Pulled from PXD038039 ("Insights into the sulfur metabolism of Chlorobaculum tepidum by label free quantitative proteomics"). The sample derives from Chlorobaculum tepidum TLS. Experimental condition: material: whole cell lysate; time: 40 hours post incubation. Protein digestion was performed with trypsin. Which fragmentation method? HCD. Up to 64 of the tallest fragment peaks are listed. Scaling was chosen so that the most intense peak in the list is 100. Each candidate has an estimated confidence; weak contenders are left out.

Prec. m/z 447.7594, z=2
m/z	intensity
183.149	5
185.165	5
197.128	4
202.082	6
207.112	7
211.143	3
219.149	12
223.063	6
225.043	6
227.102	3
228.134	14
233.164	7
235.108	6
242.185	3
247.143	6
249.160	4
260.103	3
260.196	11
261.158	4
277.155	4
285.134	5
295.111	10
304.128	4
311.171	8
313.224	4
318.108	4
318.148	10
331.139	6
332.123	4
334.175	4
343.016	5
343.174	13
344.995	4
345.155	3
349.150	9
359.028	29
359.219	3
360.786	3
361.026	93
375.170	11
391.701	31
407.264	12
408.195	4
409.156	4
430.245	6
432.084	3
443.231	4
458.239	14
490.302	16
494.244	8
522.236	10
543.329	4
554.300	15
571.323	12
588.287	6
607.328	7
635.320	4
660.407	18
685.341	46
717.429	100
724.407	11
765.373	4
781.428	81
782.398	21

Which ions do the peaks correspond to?
228.13,b3+
242.19,y2-H2O+
260.20,y2+
407.26,y3+
490.30,y4-CH4SO+
554.30,y4+
571.32,b6-CH4SO+
607.33,a6+
635.32,b6+
660.41,y6-CH4SO+
717.43,y7-CH4SO+
724.41,y6+
781.43,y7+

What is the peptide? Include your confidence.
IGGIM[Oxidation]FLK
How sure: high
Other contenders: none close
Apparently also in the isolation window: NSFVLPPEFHR (3+, m/z 448.23): b2+ 202.08, b3+ 349.15, y4+ 588.29, y5+ 685.34, y6+ 782.40